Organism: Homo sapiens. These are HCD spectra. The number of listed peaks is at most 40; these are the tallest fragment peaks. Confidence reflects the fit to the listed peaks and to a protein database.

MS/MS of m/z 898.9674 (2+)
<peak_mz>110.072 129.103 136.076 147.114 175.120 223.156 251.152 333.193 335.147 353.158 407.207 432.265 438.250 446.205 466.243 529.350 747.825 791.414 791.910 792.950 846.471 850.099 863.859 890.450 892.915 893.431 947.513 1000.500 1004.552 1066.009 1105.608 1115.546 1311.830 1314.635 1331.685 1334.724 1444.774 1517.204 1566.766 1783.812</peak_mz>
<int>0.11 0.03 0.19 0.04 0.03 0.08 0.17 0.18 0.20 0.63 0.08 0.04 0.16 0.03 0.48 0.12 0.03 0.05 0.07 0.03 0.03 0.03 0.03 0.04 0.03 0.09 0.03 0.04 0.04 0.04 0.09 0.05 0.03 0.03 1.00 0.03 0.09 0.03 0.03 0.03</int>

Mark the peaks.
1331.685 y_12, 353.158 b_3, 466.243 b_4, 335.147 b_3-H2O, 251.152 int. HL, 438.250 a_4, 529.350 y_4, 110.072 imm(H), 1444.774 y_13, 223.156 int. HL-CO, 791.910 y_14^2 13C, 791.414 y_14^2, 1004.552 y_9, 890.450 precursor-NH3^2, 947.513 y_8, 846.471 y_7, 175.120 y_1

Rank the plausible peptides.
SQHLPETGTTTDQLLR
Conf.: 99%

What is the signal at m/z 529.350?
m/z 529.350 represents y_4, namely the last 4 residues (QLLR), charge 1+.

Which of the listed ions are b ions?
b3 and b4.

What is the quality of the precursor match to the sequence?
The m/z calculates to 898.9605, so the error is +7.7 ppm.

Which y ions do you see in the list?
y1, y4, y7, y8, y9, y12, y13 and y14.